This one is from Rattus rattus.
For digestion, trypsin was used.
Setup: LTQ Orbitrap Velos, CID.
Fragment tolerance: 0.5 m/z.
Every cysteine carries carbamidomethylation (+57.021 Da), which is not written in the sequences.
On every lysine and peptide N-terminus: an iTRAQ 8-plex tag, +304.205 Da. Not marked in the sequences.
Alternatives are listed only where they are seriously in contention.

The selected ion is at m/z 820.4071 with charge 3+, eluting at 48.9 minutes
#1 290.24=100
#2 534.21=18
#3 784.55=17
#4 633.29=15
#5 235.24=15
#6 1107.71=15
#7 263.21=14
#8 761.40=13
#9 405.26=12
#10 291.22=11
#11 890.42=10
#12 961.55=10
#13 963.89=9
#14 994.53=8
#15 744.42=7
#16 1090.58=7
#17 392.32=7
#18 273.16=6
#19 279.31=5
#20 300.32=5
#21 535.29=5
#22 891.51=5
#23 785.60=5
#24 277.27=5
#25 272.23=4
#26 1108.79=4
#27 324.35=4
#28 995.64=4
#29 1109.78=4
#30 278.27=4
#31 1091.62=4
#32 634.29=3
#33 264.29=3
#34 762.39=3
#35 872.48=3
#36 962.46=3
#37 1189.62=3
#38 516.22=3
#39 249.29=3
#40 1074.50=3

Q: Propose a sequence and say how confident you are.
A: QM[+15.9949]GFPLIYVEAEQVEDDR
Probability correct: 0.99

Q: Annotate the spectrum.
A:
y2-H2O	272.23
y2-NH3	273.16
y2	290.24
y3	405.26
y4-H2O	516.22
y4	534.21
y4 isotope	535.29
y5	633.29
y5 isotope	634.29
y6-NH3	744.42
y6	761.40
y6 isotope	762.39
b4	784.55
y7-H2O	872.48
y7	890.42
y7 isotope	891.51
y8	961.55
y8 isotope	962.46
b14 2+	963.89
b6	994.53
b6 isotope	995.64
y9	1090.58
y9 isotope	1091.62
b7	1107.71
b7 isotope	1108.79
y10	1189.62